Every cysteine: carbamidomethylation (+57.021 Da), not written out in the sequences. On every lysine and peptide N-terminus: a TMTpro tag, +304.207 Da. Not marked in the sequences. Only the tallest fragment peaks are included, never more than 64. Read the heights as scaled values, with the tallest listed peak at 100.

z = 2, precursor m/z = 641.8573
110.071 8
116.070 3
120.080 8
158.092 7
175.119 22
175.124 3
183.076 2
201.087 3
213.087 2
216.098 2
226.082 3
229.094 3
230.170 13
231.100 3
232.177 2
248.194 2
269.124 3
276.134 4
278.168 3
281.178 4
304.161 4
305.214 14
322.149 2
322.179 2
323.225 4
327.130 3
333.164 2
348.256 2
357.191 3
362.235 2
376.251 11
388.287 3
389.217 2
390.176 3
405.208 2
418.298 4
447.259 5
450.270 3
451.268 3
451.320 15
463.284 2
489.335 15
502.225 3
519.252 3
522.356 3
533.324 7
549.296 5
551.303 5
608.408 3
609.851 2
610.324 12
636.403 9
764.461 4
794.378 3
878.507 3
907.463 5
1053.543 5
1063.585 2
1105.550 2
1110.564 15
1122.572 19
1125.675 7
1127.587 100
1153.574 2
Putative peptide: ALFQNTER
Estimated probability: 99%
Calculated mass: 1281.7002 Da
Protein match: Centromere/kinetochore protein zw10 homolog (Zw10, O54692)
Residues: 763-770
Taxon: Mus musculus
Order not shown by the fragments: none
Peak identities: {"175.119": "y1", "489.335": "b2", "305.214": "intact tag", "376.251": "b1", "636.403": "b3", "120.080": "imm(F)", "158.092": "y1-NH3", "907.463": "y7", "304.161": "y2", "764.461": "b4", "519.252": "y4", "390.176": "internal FQN", "502.225": "y4-NH3", "878.507": "b5", "608.408": "a3", "794.378": "y6", "389.217": "internal LFQ", "348.256": "a1", "405.208": "y3"}

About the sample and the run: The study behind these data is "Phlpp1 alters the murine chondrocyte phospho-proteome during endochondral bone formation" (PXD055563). The sample derives from Mus musculus. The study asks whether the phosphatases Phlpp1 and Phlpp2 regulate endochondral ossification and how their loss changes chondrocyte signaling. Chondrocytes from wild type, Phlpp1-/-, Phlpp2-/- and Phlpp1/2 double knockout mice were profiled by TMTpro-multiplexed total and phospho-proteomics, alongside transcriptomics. Conditions of this sample: material: chondrocytes; extract: total protein (unenriched); fraction: 08. The protein sample was treated with trypsin for digestion. What were the spectra measured on? Orbitrap Fusion Lumos.